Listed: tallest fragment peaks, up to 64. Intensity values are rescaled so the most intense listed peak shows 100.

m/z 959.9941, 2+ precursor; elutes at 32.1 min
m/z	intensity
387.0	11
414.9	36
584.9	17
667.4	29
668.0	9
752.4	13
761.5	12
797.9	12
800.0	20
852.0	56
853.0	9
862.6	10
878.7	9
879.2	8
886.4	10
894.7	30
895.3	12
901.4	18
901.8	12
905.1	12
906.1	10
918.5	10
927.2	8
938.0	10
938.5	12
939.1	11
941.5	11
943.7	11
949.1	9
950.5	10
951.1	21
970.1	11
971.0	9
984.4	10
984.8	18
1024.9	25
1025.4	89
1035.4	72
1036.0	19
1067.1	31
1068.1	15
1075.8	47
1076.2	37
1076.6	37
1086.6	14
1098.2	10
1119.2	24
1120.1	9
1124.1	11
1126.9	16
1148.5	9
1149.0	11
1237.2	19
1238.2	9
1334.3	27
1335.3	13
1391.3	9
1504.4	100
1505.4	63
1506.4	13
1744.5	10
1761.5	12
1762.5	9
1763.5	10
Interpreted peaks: y16 = 1504.4 | y16 isotope = 1505.4 | b7 = 852.0 | b2 = 414.9 | y11 = 1067.1 | y14++ = 667.4 | y14 = 1334.3 | b10 = 1119.2 | y8 = 800.0 | y13 = 1237.2 | b4 = 584.9 | y11 isotope = 1068.1 | y14 isotope = 1335.3 | y16++ = 752.4 | a2 = 387.0 | y10 = 970.1 | y12 = 1124.1 | prec-H2O++ = 950.5 | b17 = 1744.5 | y13 isotope = 1238.2 | b10 isotope = 1120.1 | b8 = 949.1 | y15 = 1391.3 | b7 isotope = 853.0
Putative peptide: [TMT6plex]-GQP[Oxidation]GPP[Oxidation]GPP[Oxidation]GPP[Oxidation]GSTGLR, 0.65
Precursor neutral mass: 1917.974 Da

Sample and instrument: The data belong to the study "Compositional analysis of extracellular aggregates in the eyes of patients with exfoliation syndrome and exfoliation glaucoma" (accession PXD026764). The sample was obtained from Homo sapiens. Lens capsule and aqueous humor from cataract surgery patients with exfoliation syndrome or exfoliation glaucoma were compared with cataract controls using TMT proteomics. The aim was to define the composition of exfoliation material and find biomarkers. Capsules decellularized, lysed in SDS, S-trap trypsin digestion, TMT 11-plex labeling, pH 9 reversed-phase step elution by ACN percentage, then low-pH C18 nanoLC on Orbitrap Fusion with MS3 reporter detection. Recorded for this sample: material: lens capsule; fraction: 17% acetonitrile elution step. Protease: trypsin. Recorded with CID fragmentation (instrument: Orbitrap Fusion). Low-resolution MS/MS; allow 0.5 m/z on fragment masses.